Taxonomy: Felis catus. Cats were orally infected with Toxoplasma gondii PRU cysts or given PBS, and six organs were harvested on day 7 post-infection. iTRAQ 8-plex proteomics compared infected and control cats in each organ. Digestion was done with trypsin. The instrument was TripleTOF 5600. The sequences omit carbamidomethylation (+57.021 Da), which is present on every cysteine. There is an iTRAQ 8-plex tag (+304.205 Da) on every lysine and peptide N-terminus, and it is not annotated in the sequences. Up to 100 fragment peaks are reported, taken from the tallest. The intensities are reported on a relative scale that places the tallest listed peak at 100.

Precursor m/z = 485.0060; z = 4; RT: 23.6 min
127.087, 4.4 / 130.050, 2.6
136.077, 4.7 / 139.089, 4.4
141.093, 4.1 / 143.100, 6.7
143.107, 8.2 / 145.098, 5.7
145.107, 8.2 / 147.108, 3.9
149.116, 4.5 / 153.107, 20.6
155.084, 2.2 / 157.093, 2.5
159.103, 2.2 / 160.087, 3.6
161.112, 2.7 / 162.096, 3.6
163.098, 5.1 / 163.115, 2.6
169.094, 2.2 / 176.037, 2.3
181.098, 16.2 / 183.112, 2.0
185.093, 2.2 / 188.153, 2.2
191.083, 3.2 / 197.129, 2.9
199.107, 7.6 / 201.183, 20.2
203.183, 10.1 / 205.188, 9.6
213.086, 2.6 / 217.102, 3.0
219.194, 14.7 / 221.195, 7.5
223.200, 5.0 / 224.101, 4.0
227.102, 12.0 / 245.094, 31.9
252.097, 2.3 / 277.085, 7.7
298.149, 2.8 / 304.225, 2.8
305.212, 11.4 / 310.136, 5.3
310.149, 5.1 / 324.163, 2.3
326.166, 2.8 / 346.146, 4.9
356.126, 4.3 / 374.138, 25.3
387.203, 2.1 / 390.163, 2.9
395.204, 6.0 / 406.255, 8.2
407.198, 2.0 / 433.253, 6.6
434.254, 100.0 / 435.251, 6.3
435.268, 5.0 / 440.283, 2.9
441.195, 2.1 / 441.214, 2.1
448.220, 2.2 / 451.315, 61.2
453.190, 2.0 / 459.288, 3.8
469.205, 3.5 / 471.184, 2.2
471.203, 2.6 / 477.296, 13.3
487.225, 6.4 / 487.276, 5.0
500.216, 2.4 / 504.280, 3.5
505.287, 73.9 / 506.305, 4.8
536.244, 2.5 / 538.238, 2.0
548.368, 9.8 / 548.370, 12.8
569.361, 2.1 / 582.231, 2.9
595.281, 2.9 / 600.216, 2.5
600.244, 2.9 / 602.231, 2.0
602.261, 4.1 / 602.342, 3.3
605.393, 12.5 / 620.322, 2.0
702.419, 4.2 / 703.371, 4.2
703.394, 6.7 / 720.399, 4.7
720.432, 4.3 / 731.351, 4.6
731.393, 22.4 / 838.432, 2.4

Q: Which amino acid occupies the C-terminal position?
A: Lysine [K].

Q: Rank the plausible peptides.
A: EAPEPM[Oxidation]ELDGPK - 0.99

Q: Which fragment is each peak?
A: 434.254 b1, 505.287 b2, 451.315 y1, 245.094 int. PM[Oxidation], 374.138 int. EPM[Oxidation], 731.393 b4, 477.296 a2, 548.370 y2, 605.393 y3, 227.102 int. PE, 305.212 tag ion, 406.255 a1, 277.085 int. M[Oxidation]E, 199.107 int. PE-28, 703.394 y4-17, 487.276 b2-18, 720.432 y4, 356.126 int. EPM[Oxidation]-18, 702.419 y4-18, 602.342 b3

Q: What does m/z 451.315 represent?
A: You are looking at y1 at m/z 451.315, which corresponds to the last residue (K), charge 1+.

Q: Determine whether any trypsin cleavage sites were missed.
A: The peptide contains none.